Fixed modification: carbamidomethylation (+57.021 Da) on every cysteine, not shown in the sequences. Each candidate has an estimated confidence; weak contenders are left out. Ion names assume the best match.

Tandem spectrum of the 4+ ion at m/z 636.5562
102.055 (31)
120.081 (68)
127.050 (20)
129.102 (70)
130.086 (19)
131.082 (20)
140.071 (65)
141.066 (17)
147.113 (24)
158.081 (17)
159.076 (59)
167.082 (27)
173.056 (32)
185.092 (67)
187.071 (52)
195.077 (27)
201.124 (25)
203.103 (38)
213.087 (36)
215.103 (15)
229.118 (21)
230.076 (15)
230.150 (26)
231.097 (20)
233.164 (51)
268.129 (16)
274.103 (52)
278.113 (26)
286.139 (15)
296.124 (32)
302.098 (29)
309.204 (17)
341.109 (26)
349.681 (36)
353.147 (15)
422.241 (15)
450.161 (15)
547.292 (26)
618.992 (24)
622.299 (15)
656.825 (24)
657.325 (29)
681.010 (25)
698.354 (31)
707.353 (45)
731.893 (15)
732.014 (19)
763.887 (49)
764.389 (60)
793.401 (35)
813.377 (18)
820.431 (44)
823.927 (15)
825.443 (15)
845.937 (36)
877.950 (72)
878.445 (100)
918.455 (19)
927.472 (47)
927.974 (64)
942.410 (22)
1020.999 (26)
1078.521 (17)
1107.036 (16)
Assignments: y1 at 147.113; y3 at 422.241; y5 at 698.354; y5++ at 349.681; y6 at 813.377; y7 at 942.410; y10++ at 656.825; y11++ at 707.353; y12++ at 763.887; y13++ at 820.431; y13+++ at 547.292; y14++ at 877.950; y15++ at 927.472; b2 at 231.097; y1-H2O at 129.102; y1-NH3 at 130.086; y12-CH4SO++ at 731.893; b2-H2O at 213.087; a1 at 102.055; a2 at 203.103; internal GDG at 230.076; internal GEV-H2O at 268.129; internal TGD at 274.103; internal GEV at 286.139; internal DGE at 302.098; immonium F at 120.081; y10++ isotope at 657.325; y12++ isotope at 764.389; y14++ isotope at 878.445; y15++ isotope at 927.974
Top candidate: ETTGDGEVDLLTKELEDFEM[Oxidation]KK (confidence 0.99)
Modified residues: oxidation on M20
Molecular formula: C108H175N25O43S
Calculated monoisotopic mass: 2542.1996 Da
Error: -1.5 ppm
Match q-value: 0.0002
Species: Mus musculus
Observed mass: 2542.196 Da

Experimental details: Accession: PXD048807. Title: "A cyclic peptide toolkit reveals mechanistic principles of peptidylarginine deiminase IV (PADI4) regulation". The specimen is from Mus musculus. Sample conditions: strain: E14 mouse embryonic stem cells; material: cell lysate; genotype: stable expression of human PADI4; extract: cyclic peptide pull-down. Protease: trypsin. Fragmentation: HCD; instrument: Q Exactive.